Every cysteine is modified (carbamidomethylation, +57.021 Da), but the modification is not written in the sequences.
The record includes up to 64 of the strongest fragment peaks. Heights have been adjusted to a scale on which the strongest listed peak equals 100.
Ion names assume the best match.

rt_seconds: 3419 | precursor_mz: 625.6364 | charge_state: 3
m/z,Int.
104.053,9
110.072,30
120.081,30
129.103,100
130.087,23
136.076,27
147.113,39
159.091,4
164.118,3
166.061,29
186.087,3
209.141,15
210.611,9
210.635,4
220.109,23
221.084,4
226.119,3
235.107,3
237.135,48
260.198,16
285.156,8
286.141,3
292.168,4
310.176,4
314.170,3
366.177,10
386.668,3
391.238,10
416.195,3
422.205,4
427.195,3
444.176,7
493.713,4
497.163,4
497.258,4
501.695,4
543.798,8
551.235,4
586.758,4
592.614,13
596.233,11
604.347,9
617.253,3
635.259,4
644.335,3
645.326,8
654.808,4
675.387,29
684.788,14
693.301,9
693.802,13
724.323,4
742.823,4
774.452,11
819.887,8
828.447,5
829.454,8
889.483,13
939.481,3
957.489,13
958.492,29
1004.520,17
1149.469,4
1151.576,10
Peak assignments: 147.113 -> y1 | 260.198 -> y2 | 391.238 -> y3 | 604.347 -> y5 | 675.387 -> y6 | 774.452 -> y7 | 889.483 -> y8 | 1004.520 -> y9 | 1151.576 -> y10 | 819.887 -> y14++ | 592.614 -> y15+++ | 237.135 -> b2 | 366.177 -> b3 | 596.233 -> b5 | 724.323 -> b6 | 493.713 -> b8++ | 551.235 -> b9++ | 693.301 -> b12++ | 129.103 -> y1-H2O | 130.087 -> y1-NH3 | 427.195 -> b7-H2O++ | 684.788 -> b12-NH3++ | 209.141 -> a2 | 186.087 -> AN internal | 285.156 -> VAN internal | 286.141 -> DVA internal | 416.195 -> ANVM internal | 497.163 -> HEDD internal | 104.053 -> immonium M | 110.072 -> immonium H | 120.081 -> immonium F | 693.802 -> b12++ M+1
Proposed peptides: {"VHEDDKFDDVANVMIK": "99%"}
PTMs: none
Molecular formula: C81H127N21O28S
Monoisotopic mass: 1873.8880 Da
Explained intensity: 69%
Backbone bonds with an ion: 14 of 15
Source protein: Uncharacterized CBS domain protein (CD630_34650, Q180W2)
Residues: 107-122
Neutral mass: 1873.887 Da
Order not fixed by the main ion series: none

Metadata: The sample was prepared from Clostridioides difficile 630. Sample conditions: strain: 630; material: spores; extract: total spore proteins, urea 8 M. Proteolysis was carried out with trypsin. The mass spectrometer used was Q Exactive HF, with HCD as the fragmentation method.